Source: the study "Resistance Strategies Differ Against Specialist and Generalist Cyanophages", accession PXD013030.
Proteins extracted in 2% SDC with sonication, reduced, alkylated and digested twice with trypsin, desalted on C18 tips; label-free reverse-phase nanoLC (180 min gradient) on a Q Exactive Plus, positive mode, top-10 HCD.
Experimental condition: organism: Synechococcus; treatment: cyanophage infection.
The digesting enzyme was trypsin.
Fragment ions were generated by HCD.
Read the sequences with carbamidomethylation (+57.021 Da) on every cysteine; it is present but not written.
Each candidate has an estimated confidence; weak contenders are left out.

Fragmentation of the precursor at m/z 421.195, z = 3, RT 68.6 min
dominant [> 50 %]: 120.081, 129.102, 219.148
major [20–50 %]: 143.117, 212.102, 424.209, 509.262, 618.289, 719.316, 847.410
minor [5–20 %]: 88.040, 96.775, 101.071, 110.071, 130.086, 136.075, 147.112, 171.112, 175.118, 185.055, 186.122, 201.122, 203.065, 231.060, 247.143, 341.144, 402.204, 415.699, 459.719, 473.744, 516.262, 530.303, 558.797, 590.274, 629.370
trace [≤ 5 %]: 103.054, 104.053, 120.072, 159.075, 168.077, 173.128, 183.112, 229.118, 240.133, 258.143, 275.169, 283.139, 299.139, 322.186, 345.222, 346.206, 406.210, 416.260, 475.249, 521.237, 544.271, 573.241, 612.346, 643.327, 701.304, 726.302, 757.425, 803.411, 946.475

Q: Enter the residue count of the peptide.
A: The peptide is 11 residues long.

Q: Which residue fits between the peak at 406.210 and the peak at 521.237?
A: The gap comes to 115.027. The residue that fits is aspartate (D), residue mass 115.027.

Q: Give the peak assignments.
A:
147.11 → y1 +K
406.21 → y3 +QM
521.24 → y4 +D
618.29 → y5 +P
803.41 → y7 +GK
402.20 → y7++
459.72 → y8++ +D
516.26 → y9++ +L
231.06 → b2 +DD
129.10 → y1-H2O
130.09 → y1-NH3
88.04 → a1
203.07 → a2
101.07 → immonium Q
104.05 → immonium M

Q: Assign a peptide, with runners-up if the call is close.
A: DDLDGKPDQMK (firm, 98%)

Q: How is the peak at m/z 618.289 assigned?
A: What appears at m/z 618.289 is y5, namely the last 5 residues (PDQMK), charge 1+.

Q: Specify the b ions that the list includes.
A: b2.

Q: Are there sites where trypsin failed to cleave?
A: No missed cleavages.